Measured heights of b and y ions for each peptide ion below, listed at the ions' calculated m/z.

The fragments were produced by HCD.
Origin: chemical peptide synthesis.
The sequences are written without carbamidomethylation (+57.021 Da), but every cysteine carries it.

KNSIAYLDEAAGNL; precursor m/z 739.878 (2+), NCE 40
132.102	24	y1
243.145	49	b2
246.145	49	y2
303.166	22	y3
330.177	28	b3
374.203	10	y4
395.727	6	b7++
443.261	28	b4
453.240	10	b8++
514.298	56	b5
677.362	100	b6
790.446	51	b7
905.473	80	b8
1034.515	38	b9
1105.552	18	b10

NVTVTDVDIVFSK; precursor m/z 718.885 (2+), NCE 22
147.113	2	y1
214.119	53	b2
234.145	4	y2
315.166	15	b3
381.213	11	y3
414.235	6	b4
480.282	6	y4
515.282	5	b5
593.366	2	y5
612.330	8	y11++
630.309	2	b6
661.864	3	y12++
708.393	8	y6
729.378	3	b7
807.461	7	y7
844.405	1	b8
922.488	14	y8
957.489	3	b9
1023.536	64	y9
1056.557	1	b10
1122.604	29	y10
1223.652	100	y11

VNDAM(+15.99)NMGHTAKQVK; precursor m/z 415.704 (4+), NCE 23
147.113	3	y1
214.119	14	b2
246.181	1	y2
329.146	9	b3
333.852	3	y9+++
337.713	3	y6++
371.866	5	y10+++
374.240	1	y3
400.183	27	b4
406.243	5	y7++
420.878	6	y11+++
434.754	100	y8++
444.557	16	y12+++
482.899	56	y13+++
500.274	31	y9++
502.335	2	y4
520.913	83	y14+++
547.218	7	b5
557.295	65	y10++
573.372	2	y5
630.813	24	y11++
661.261	24	b6
666.332	26	y12++
674.420	6	y6
707.814	1	b13++
723.845	8	y13++
868.500	1	y8

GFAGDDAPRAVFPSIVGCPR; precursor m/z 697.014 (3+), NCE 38
175.119	22	y1
205.097	73	b2
272.172	18	y2
276.134	40	b3
432.202	5	y3
443.234	9	y8++
479.723	4	b10++
489.224	59	y4
588.292	73	y5
679.872	5	y12++
701.376	28	y6
728.398	91	y13++
763.917	69	y14++
788.408	47	y7
821.430	38	y15++
878.944	13	y16++
885.461	100	y8
907.454	97	y17++
942.973	55	y18++
958.438	8	b10
1032.530	30	y9
1057.506	13	b11
1131.598	16	y10
1202.635	10	y11
1204.575	9	b12

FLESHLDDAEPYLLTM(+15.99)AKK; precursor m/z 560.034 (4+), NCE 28
147.113	13	y1
261.160	31	b2
275.208	2	y2
297.668	2	y5++
346.245	3	y3
354.210	11	y6++
360.876	2	y9+++
390.202	2	b3
410.752	14	y7++
479.219	4	b8++
493.280	9	y4
514.738	3	b9++
540.810	100	y9++
579.259	20	b10++
587.634	16	y15+++
594.328	54	y5
614.293	4	b5
616.645	23	y16+++
627.786	33	b11++
659.659	92	y17+++
697.354	58	y18+++
697.675	58	b18+++
698.363	12	y12++
707.412	66	y6
709.317	3	b12++
755.877	14	y13++
812.419	8	y14++
820.496	41	y7
880.948	3	y15++
957.431	7	b8
983.559	13	y8
1028.468	16	b9
1080.612	25	y9
1157.511	41	b10

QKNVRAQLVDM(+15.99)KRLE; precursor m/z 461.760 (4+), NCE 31
148.060	12	y1
257.161	1	b2
261.145	3	y2
273.174	3	y4++
346.692	100	y5++
349.209	3	b6++
371.204	1	b3
413.238	3	b7++
417.246	14	y3
453.739	10	y7++
458.922	4	y11+++
469.780	3	b8++
491.945	5	y12+++
519.314	1	b9++
529.959	19	y13+++
545.341	13	y4
566.326	4	b14+++
572.658	6	y14+++
576.828	4	b10++
609.829	2	y10++
692.376	3	y5
794.435	2	y13++
807.403	7	y6
906.471	1	y7

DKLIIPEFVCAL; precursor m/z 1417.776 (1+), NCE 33
244.129	19	b2
357.213	39	b3
363.170	20	y3
462.238	7	y4
470.297	82	b4
583.381	45	b5
609.307	6	y5
680.434	2	b6
809.477	7	b7
835.402	100	y7
948.486	15	y8
956.545	9	b8
1055.614	11	b9
1215.644	3	b10
1286.681	4	b11

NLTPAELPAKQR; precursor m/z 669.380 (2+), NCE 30
175.119	1	y1
228.134	32	b2
303.178	1	y2
329.182	18	b3
356.727	1	y6++
421.248	1	y7++
456.767	3	y8++
497.272	1	b5
502.310	1	y4
505.293	57	y9++
555.817	27	y10++
599.362	23	y5
612.359	1	y11++
712.446	9	y6
739.398	1	b7
841.489	8	y7
912.526	5	y8
1009.579	100	y9
1110.627	13	y10

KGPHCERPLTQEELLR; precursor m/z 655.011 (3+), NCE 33
175.119	33	y1
186.124	4	b2
355.158	5	b6++
401.287	8	y3
420.235	6	b4
433.208	11	b7++
530.330	9	y4
549.811	3	y9++
627.862	6	y10++
659.372	6	y5
692.383	9	y11++
717.351	4	b12++
772.398	67	y12++
781.873	15	b13++
787.431	4	y6
838.415	15	b14++
840.928	42	y13++
888.479	8	y7
889.454	40	y14++
894.957	6	b15++
917.965	100	y15++
1098.615	14	y9

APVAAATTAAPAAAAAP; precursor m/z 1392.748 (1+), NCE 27
410.240	22	b5
568.309	34	y7
683.372	24	b8
754.409	55	b9
825.446	100	b10
1064.573	15	b13
1206.648	24	b15
1277.685	31	b16

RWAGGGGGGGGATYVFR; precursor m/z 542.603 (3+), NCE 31
175.119	24	y1
292.663	5	y4++
293.148	2	b6++
321.659	13	b7++
322.187	27	y2
343.187	10	y5++
343.188	10	b2
350.170	27	b8++
378.680	30	b9++
407.191	24	b10++
414.225	8	b3
421.256	58	y3
435.702	13	b11++
521.744	8	b13++
528.268	11	b5
584.319	82	y4
642.310	33	y15++
642.311	33	b7
685.367	100	y5
699.332	30	b8
726.344	2	b16++
870.397	54	b11
927.468	8	y9
941.434	15	b12
984.490	4	y10
1042.481	4	b13

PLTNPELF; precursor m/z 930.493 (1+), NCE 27
166.086	2	y1
211.144	17	b2
279.170	7	y2
312.192	18	b3
426.235	100	b4
505.266	97	y4
523.287	10	b5
619.309	17	y5
652.330	49	b6
765.414	62	b7
833.440	2	y7